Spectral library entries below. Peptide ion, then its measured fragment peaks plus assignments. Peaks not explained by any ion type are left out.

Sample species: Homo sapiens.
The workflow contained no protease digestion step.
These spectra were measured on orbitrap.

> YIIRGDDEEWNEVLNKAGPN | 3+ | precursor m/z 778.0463
  Masse 226.083 Int. 4.9 NE-H2O internal
  Masse 226.119 Int. 1.9 AGP internal
  Masse 230.114 Int. 12.1 y2
  Masse 243.146 Int. 1.8 NK internal
  Masse 244.094 Int. 9.5 NE internal
  Masse 249.160 Int. 5.8 a2
  Masse 277.156 Int. 3.5 b2
  Masse 287.136 Int. 8.3 y3
  Masse 301.130 Int. 5.0 WN internal
  Masse 343.162 Int. 1.8 NEV internal
  Masse 358.173 Int. 3.9 y4
  Masse 427.267 Int. 5.1 LNKA internal
  Masse 486.269 Int. 14.9 y5
  Masse 546.339 Int. 2.4 b4
  Masse 583.285 Int. 5.0 y6-NH3
  Masse 600.311 Int. 30.4 y6
  Masse 696.374 Int. 4.0 y7-NH3
  Masse 713.396 Int. 55.3 y7
  Masse 718.390 Int. 2.1 b6
  Masse 812.467 Int. 23.0 y8
  Masse 833.411 Int. 11.0 b7
  Masse 941.505 Int. 6.6 y9
  Masse 962.462 Int. 15.5 b8
  Masse 1052.011 Int. 1.6 b18++
  Masse 1052.517 Int. 3.8 b18++ isotope
  Masse 1055.549 Int. 4.8 y10
  Masse 1063.513 Int. 3.8 a9
  Masse 1073.489 Int. 2.3 b9-H2O
  Masse 1091.503 Int. 100.0 b9
  Masse 1249.584 Int. 6.7 a10
  Masse 1277.583 Int. 41.7 b10
  Masse 1391.626 Int. 19.7 b11
  Masse 1503.648 Int. 9.2 b12-NH3
  Masse 1520.662 Int. 59.1 b12
  Masse 1619.737 Int. 5.5 b13
Assignment confidence: 99%